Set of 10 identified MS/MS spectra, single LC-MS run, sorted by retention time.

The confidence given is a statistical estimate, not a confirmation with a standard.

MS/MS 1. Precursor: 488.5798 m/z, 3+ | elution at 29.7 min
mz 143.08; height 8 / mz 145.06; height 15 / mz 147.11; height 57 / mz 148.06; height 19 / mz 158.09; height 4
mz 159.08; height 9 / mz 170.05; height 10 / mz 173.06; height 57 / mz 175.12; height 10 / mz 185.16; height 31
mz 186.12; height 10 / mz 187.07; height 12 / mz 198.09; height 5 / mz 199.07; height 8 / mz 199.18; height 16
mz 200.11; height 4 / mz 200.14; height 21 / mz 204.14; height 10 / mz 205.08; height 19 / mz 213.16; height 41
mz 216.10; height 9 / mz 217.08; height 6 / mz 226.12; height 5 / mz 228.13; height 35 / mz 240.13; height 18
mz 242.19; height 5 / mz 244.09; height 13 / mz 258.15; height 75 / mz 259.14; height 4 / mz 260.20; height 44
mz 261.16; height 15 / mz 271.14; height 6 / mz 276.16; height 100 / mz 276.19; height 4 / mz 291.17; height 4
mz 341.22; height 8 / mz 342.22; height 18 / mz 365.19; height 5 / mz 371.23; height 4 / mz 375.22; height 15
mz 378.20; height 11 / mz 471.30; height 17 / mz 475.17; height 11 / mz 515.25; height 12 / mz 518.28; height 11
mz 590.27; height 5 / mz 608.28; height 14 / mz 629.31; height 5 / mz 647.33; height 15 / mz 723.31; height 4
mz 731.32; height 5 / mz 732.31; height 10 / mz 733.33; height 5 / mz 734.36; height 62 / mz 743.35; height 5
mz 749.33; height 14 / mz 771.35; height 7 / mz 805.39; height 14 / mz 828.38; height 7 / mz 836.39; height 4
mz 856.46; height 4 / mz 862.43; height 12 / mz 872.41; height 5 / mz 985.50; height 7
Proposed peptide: AAQAHEDIIHSSGK - 0.90
Mods: none | Precursor mass error: +0.8 ppm | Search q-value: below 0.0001 | Species: Rattus norvegicus
Fragment annotation:
147.11	y(1)+ +K
204.14	y(2)+ +G
291.17	y(3)+ +S
378.20	y(4)+ +S
515.25	y(5)+ +H
856.46	y(8)+ +DII
985.50	y(9)+ +E
143.08	b(2)+ +AA
271.14	b(3)+ +Q
608.28	b(6)+ +AHE
723.31	b(7)+ +D
836.39	b(8)+ +I
186.12	y(2)-H2O+
590.27	b(6)-H2O+
Probable co-eluting peptide: DGASEEEIK (2+), giving b(2)+ 173.06, b(3)+ 244.09, y(2)+ 260.20, y(4)+ 518.28, y(5)+ 647.33, y(6)+ 734.36, y(7)+ 805.39

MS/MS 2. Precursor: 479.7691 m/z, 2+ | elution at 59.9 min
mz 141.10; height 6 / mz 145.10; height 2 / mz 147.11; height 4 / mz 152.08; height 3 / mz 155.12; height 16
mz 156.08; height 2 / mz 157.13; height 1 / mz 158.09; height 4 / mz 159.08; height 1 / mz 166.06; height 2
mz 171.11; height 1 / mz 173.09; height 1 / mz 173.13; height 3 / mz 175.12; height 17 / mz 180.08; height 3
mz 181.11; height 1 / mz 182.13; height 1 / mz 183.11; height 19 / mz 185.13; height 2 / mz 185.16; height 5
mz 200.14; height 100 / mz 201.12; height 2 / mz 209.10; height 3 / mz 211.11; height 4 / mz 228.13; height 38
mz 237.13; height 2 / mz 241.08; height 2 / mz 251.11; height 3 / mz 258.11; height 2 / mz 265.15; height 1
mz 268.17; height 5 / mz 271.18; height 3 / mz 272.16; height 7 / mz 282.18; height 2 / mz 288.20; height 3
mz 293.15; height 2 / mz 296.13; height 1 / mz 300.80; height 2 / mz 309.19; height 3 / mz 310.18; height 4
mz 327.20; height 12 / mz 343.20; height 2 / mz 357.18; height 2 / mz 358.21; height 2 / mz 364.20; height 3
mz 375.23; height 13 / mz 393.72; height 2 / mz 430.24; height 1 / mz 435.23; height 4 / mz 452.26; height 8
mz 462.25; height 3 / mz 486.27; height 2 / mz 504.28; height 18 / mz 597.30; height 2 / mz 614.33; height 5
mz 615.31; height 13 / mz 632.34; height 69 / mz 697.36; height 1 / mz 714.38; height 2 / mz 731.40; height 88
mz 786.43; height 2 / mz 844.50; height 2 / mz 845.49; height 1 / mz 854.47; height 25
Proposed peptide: NLVQESLR - 0.99
Mods: none | Precursor mass error: -0.7 ppm | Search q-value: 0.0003 | Species: Rattus norvegicus
Fragment annotation:
175.12	y(1)+ +R
288.20	y(2)+ +L
375.23	y(3)+ +S
504.28	y(4)+ +E
632.34	y(5)+ +Q
731.40	y(6)+ +V
228.13	b(2)+ +NL
327.20	b(3)+ +V
158.09	y(1)-NH3+
271.18	y(2)-NH3+
358.21	y(3)-NH3+
486.27	y(4)-H2O+
614.33	y(5)-H2O+
615.31	y(5)-NH3+
714.38	y(6)-NH3+
211.11	b(2)-NH3+
309.19	b(3)-H2O+
310.18	b(3)-NH3+
200.14	a(2)+
173.13	int(SL-CO)
183.11	int(SL-H2O)
201.12	int(SL)
258.11	int(QE)
357.18	int(VQE)

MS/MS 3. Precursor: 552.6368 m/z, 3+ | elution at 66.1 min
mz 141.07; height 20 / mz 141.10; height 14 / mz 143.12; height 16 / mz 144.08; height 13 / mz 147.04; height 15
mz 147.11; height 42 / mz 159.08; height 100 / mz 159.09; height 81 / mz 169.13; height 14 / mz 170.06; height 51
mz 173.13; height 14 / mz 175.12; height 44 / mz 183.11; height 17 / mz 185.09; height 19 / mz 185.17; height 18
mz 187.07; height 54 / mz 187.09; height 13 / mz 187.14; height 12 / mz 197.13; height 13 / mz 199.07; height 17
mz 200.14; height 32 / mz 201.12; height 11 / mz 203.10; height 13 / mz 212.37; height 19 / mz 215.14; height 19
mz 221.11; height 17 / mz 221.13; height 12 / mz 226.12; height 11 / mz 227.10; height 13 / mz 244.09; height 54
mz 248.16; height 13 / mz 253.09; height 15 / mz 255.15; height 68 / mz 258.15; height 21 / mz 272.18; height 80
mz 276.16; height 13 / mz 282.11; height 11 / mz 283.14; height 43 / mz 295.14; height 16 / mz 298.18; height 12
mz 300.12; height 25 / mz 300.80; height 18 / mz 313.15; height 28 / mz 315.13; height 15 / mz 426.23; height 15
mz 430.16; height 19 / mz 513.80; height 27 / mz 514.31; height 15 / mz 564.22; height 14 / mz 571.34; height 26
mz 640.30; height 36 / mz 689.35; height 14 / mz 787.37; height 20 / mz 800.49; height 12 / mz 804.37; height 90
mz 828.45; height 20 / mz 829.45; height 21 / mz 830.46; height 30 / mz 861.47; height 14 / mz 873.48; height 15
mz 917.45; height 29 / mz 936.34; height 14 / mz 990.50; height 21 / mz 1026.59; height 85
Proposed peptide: DAGATTIPETKPEVVK - 0.90
Mods: none | Precursor mass error: +6.5 ppm | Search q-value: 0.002
Fragment annotation:
147.11	y(1)+ +K
173.13	y(3)++ +VV
571.34	y(5)+ +PE
800.49	y(7)+ +TK
1026.59	y(9)+ +PE
513.80	y(9)++
187.07	b(2)+ +DA
244.09	b(3)+ +G
315.13	b(4)+ +A
159.08	a(2)+
828.45	parent++

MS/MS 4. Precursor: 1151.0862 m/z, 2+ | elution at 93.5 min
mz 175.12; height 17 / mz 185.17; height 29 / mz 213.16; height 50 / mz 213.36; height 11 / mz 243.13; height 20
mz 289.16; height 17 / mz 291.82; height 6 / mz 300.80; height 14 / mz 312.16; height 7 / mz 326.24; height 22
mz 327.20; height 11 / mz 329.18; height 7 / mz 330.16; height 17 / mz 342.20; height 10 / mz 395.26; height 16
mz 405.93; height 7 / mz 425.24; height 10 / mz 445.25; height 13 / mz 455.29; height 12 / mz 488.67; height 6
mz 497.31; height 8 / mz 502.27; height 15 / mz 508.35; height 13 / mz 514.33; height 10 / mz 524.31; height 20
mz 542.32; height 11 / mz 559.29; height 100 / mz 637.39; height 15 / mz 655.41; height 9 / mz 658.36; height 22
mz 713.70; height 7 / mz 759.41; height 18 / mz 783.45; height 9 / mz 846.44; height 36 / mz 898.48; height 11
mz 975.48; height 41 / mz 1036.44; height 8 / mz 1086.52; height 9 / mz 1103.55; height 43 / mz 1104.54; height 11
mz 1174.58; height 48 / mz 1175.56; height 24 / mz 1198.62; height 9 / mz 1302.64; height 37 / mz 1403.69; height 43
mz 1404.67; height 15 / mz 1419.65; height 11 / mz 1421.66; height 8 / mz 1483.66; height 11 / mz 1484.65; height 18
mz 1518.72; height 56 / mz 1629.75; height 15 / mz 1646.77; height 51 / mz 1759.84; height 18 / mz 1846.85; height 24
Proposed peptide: IVLESLQDTQAQESTVGGGVNR - 0.99
Mods: none | Precursor mass error: -1.3 ppm | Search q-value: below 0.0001 | Species: Rattus norvegicus
Fragment annotation:
175.12	y(1)+ +R
289.16	y(2)+ +N
445.25	y(4)+ +GV
502.27	y(5)+ +G
559.29	y(6)+ +G
658.36	y(7)+ +V
759.41	y(8)+ +T
846.44	y(9)+ +S
975.48	y(10)+ +E
1103.55	y(11)+ +Q
1174.58	y(12)+ +A
1302.64	y(13)+ +Q
1403.69	y(14)+ +T
1518.72	y(15)+ +D
1646.77	y(16)+ +Q
1759.84	y(17)+ +L
213.16	b(2)+ +IV
326.24	b(3)+ +L
455.29	b(4)+ +E
542.32	b(5)+ +S
655.41	b(6)+ +L
783.45	b(7)+ +Q
898.48	b(8)+ +D
1198.62	b(11)+ +TQA
1086.52	y(11)-NH3+
1629.75	y(16)-NH3+
524.31	b(5)-H2O+
637.39	b(6)-H2O+
185.17	a(2)+
514.33	a(5)+
243.13	int(LE)
312.16	int(LES-H2O)
329.18	int(SLQ)
330.16	int(LES)
342.20	int(VLE)

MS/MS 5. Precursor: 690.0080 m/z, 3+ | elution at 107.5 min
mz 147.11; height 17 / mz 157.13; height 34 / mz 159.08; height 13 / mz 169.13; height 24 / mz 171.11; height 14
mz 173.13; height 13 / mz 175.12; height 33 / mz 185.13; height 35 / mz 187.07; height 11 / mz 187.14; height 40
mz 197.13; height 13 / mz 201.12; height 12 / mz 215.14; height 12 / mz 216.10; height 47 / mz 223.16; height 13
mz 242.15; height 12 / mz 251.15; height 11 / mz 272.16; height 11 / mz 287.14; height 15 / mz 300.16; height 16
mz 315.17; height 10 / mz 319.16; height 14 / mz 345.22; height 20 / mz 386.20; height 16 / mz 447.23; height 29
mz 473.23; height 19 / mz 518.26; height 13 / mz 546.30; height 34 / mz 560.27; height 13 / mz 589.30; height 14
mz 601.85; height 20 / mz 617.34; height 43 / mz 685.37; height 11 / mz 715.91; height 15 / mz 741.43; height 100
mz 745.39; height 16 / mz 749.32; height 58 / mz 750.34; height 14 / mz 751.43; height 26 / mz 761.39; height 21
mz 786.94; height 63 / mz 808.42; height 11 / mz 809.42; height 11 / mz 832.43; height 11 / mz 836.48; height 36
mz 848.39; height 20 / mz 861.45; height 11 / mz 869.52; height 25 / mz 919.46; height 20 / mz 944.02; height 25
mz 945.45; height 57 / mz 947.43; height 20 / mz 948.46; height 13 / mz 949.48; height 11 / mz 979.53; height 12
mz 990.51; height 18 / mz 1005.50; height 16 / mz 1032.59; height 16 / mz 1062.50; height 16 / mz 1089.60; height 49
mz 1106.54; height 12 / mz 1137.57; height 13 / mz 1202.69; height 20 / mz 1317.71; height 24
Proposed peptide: LGNDFM[+15.9949]GLTLASSQAVSNAR - 0.99
Mods: oxidation on M6 | Precursor mass error: -1.6 ppm | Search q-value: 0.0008
Fragment annotation:
175.12	y(1)+ +R
447.23	y(4)+ +SNA
546.30	y(5)+ +V
617.34	y(6)+ +A
832.43	y(8)+ +SQ
919.46	y(9)+ +S
1317.71	y(13)+
761.39	y(15)++ +M[+15.9949]G
171.11	b(2)+ +LG
947.43	b(9)-H2O+

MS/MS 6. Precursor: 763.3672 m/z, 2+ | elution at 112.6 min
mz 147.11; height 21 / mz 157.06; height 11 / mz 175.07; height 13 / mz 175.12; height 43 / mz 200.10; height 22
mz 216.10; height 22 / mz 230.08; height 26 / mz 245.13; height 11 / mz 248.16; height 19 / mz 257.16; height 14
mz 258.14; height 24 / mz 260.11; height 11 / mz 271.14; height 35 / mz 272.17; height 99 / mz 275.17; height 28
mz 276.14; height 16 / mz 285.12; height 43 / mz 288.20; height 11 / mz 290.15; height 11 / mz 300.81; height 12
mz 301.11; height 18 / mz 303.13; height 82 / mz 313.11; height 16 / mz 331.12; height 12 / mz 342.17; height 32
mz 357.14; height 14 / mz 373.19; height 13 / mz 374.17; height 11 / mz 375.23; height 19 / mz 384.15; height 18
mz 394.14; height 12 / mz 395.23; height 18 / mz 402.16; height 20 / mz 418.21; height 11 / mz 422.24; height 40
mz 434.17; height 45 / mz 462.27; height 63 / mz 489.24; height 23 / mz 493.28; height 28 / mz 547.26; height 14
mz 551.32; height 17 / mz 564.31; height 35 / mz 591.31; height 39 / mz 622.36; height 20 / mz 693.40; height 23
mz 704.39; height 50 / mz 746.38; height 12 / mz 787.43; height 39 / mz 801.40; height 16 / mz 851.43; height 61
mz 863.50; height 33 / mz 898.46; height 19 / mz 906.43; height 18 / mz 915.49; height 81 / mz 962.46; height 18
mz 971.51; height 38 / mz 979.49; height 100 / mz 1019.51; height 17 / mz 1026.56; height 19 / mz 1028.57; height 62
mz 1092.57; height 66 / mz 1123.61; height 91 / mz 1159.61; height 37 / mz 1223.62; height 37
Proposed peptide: SSQMLQM[+15.9949]LESSLR - 0.90
Mods: oxidation on M7 | Precursor mass error: -5.1 ppm | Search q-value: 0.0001 | Species: Rattus norvegicus
Fragment annotation:
175.12	y(1)+ +R
288.20	y(2)+ +L
375.23	y(3)+ +S
462.27	y(4)+ +S
591.31	y(5)+ +E
704.39	y(6)+ +L
851.43	y(7)+ +M[+15.9949]
979.49	y(8)+ +Q
1092.57	y(9)+ +L
1223.62	y(10)+ +M
175.07	b(2)+ +SS
303.13	b(3)+ +Q
434.17	b(4)+ +M
547.26	b(5)+ +L
787.43	y(7)-CH4SO+
915.49	y(8)-CH4SO+
962.46	y(8)-NH3+
1028.57	y(9)-CH4SO+
1159.61	y(10)-CH4SO+
157.06	b(2)-H2O+
285.12	b(3)-H2O+
373.19	int(QML)

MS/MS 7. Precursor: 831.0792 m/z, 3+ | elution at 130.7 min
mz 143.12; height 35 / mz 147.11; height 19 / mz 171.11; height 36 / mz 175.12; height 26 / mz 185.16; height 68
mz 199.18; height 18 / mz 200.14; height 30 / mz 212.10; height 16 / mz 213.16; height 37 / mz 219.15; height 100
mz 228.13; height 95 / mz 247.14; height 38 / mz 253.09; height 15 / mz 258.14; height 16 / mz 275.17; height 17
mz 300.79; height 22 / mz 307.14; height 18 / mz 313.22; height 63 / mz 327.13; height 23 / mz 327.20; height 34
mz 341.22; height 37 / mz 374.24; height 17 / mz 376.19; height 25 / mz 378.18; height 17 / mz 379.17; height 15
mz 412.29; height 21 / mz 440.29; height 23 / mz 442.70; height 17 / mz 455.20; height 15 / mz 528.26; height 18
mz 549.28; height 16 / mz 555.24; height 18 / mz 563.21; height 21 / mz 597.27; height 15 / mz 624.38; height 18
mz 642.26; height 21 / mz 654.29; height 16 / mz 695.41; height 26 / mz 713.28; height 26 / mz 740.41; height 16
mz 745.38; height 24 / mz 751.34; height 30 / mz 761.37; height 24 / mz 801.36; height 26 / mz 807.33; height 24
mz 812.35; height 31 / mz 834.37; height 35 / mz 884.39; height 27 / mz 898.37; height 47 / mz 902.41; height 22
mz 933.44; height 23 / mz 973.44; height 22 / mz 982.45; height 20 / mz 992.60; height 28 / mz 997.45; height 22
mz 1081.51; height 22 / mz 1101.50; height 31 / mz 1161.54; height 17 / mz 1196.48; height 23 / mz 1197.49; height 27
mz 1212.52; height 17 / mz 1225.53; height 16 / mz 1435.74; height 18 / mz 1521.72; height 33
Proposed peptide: LVEEGIVSPNDLDLVM[+15.9949]SDGLGM[+15.9949]R - 0.90
Mods: oxidation on M16 and oxidation on M22 | Precursor mass error: +7.1 ppm | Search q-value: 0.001 | Species: Rattus norvegicus
Fragment annotation:
175.12	y(1)+ +R
379.17	y(3)+ +GM[+15.9949]
549.28	y(5)+ +GL
751.34	y(7)+ +SD
898.37	y(8)+ +M[+15.9949]
997.45	y(9)+ +V
213.16	b(2)+ +LV
528.26	b(5)+ +EEG
740.41	b(7)+ +IV
834.37	y(8)-CH4SO+
933.44	y(9)-CH4SO+
185.16	a(2)+

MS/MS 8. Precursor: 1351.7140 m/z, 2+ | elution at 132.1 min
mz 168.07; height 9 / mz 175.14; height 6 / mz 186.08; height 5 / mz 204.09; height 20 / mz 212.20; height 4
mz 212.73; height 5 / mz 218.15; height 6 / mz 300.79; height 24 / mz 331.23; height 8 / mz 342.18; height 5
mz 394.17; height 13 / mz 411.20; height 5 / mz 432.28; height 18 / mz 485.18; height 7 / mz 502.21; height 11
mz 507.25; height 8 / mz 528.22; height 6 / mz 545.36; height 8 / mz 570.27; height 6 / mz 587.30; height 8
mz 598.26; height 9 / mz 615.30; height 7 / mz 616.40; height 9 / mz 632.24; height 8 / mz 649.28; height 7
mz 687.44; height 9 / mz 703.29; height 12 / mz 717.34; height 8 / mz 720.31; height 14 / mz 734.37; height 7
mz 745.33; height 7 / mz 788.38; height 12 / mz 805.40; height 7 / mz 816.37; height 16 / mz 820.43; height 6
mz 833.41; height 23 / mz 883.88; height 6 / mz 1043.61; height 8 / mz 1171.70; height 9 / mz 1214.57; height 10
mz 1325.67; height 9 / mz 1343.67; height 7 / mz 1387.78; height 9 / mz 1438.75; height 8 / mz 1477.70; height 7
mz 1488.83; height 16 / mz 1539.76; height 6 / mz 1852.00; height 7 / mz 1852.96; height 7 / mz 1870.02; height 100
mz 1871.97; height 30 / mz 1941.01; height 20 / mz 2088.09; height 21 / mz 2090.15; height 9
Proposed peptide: LGGNC[+57.0215]IFAPANVTSEKEVQAALTLAK - 0.99
Mods: carbamidomethylation on C5 | Precursor mass error: +0.9 ppm | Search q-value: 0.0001 | Species: Rattus norvegicus
Fragment annotation:
218.15	y(2)+ +AK
331.23	y(3)+ +L
432.28	y(4)+ +T
545.36	y(5)+ +L
616.40	y(6)+ +A
687.44	y(7)+ +A
1043.61	y(10)+ +EVQ
1171.70	y(11)+ +K
1387.78	y(13)+ +SE
1488.83	y(14)+ +T
1870.02	y(18)+
342.18	b(4)+
502.21	b(5)+ +C[+57.0215]
615.30	b(6)+ +I
833.41	b(8)+ +FA
1852.00	y(18)-H2O+
485.18	b(5)-NH3+
598.26	b(6)-NH3+
745.33	b(7)-NH3+
816.37	b(8)-NH3+
587.30	a(6)+
805.40	a(8)+

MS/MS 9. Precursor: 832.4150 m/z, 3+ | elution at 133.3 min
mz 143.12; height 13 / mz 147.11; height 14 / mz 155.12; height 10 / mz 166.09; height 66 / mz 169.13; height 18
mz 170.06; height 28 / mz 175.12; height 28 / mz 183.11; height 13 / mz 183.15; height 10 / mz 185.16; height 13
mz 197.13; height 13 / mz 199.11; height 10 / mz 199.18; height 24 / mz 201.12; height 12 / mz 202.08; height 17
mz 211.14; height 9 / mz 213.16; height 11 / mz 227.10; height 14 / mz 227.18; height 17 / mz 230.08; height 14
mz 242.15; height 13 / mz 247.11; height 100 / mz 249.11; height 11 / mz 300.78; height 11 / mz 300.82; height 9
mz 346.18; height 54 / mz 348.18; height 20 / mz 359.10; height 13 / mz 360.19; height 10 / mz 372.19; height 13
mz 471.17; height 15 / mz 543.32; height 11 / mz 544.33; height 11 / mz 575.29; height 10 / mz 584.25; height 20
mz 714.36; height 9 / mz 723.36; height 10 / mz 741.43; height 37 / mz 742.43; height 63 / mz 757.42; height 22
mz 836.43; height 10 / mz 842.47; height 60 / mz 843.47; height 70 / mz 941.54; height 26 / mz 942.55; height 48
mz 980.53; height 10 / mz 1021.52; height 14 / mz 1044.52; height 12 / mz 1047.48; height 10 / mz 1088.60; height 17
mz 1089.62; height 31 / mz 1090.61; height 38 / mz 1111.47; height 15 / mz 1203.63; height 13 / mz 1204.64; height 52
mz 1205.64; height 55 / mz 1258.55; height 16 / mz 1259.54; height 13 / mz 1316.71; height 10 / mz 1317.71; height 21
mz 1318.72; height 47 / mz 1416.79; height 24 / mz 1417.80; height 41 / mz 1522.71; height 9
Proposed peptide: SNIGIVSQEPVLFDC[+57.0215]SIM[+15.9949]DNIK - 0.90
Mods: carbamidomethylation on C15 and oxidation on M18 | Precursor mass error: +5.9 ppm | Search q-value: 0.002 | Species: Rattus norvegicus
Fragment annotation:
147.11	y(1)+ +K
836.43	y(7)+
1111.47	y(9)+ +DC[+57.0215]
1258.55	y(10)+ +F
202.08	b(2)+ +SN
372.19	b(4)+ +IG
1047.48	y(9)-CH4SO+
Probable co-eluting peptide: VM[+15.9949]VLDFVTPTPLGTR (2+), giving y(1)+ 175.12, b(2)+ 247.11, b(3)+ 346.18, y(5)+ 543.32, y(7)+ 741.43, y(8)+ 842.47, y(9)+ 941.54, y(12)+ 1316.71

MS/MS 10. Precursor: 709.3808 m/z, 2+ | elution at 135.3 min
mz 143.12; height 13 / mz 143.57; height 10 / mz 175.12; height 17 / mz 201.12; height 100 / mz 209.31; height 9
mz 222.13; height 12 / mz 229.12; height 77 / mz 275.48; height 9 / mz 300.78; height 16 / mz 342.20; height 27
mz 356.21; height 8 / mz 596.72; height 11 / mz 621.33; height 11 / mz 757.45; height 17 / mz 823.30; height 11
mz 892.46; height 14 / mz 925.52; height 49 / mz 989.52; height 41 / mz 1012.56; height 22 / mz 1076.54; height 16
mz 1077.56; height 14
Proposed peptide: DLLSPASIWLM[+15.9949]R - 0.99
Mods: oxidation on M11 | Precursor mass error: +2.5 ppm | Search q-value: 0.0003 | Species: Rattus norvegicus
Fragment annotation:
175.12	y(1)+ +R
892.46	y(7)+
989.52	y(8)+ +P
1076.54	y(9)+ +S
229.12	b(2)+ +DL
342.20	b(3)+ +L
925.52	y(8)-CH4SO+
1012.56	y(9)-CH4SO+
201.12	a(2)+

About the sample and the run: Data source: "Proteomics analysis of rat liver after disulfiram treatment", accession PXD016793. The sample was obtained from Rattus norvegicus. The sample: strain: Sprague-Dawley; material: liver; treatment: disulfiram; dose: 100 mg/kg body weight; medium: standard diet; time: 12 weeks. Protein cleavage by trypsin. Instrument: Q Exactive (fragmentation by HCD).